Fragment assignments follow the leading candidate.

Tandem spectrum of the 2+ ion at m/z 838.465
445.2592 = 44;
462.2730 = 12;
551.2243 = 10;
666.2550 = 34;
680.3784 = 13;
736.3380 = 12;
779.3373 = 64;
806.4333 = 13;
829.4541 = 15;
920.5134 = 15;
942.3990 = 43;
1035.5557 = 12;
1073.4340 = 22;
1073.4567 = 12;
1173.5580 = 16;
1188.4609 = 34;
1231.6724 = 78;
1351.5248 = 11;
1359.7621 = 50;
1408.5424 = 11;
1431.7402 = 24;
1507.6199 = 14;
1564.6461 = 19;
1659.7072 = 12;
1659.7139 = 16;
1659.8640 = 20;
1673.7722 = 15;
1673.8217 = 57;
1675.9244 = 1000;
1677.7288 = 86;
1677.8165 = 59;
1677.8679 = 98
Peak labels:
y8: 920.5134
y9: 1035.5557
y11: 1231.6724
y12: 1359.7621
y12²⁺: 680.3784
b4: 445.2592
p-H2O²⁺: 829.4541
p: 1675.9244
Sequence: MGKKPVDLAEIFTAR
Posterior probability: 90%
Elemental formula: C75H126N20O21S
Calculated mass: 1674.9127 Da
Backbone bonds with an ion: 4 of 14
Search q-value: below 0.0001
Observed mass: 1674.915 Da
Further peaks fit a co-eluting peptide: LGVGYDMYLDDM[Oxidation]NR/2 at m/z 839.37, with y4 551.2243, y5 666.2550, b7 736.3380, y6 779.3373, y7 942.3990, y8 1073.4340, y9 1188.4609, y10 1351.5248, y11 1408.5424, y12 1507.6199, y13 1564.6461

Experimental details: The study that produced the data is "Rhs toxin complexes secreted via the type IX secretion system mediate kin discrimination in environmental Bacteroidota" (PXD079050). Species: Chryseobacterium nematophagum. Recorded for this sample: material: culture supernatant (secreted proteins); time: overnight culture; extract: TCA precipitation. Protease for the digest: trypsin. Acquired on timsTOF HT.